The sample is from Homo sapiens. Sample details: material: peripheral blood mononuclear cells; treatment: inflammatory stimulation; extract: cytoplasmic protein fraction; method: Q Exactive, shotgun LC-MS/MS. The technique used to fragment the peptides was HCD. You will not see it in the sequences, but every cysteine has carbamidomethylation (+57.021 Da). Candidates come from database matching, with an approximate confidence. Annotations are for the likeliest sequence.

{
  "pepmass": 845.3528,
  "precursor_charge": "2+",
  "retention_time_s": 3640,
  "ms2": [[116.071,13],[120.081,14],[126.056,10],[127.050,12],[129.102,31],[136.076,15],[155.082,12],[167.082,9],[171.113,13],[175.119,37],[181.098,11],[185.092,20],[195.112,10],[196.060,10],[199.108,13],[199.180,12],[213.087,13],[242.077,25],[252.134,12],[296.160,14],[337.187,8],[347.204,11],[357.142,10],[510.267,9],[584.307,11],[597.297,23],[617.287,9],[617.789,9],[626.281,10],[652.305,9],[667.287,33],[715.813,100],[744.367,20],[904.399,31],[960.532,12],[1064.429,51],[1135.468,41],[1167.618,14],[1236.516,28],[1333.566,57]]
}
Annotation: {"175.119": "y1", "347.204": "y3", "510.267": "y4", "597.297": "y5", "744.367": "y6", "904.399": "y7", "1064.429": "y8", "1135.468": "y9", "1236.516": "y10", "1333.566": "y11", "667.287": "y11++", "715.813": "y12++", "357.142": "b4", "626.281": "b7", "127.050": "b2-H2O", "242.077": "b3-H2O", "171.113": "internal-PT-CO", "181.098": "internal-PT-H2O", "185.092": "internal-DP-CO", "195.112": "internal-PP", "199.108": "internal-PT", "213.087": "internal-DP", "296.160": "internal-PPT", "120.081": "imm(F)", "136.076": "imm(Y)"}
Best hit: GSDPPTACCFSYTAR - 0.99
Modifications: only the fixed ones
Molecular formula: C70H104N20O25S2
Calculated monoisotopic mass: 1688.6923 Da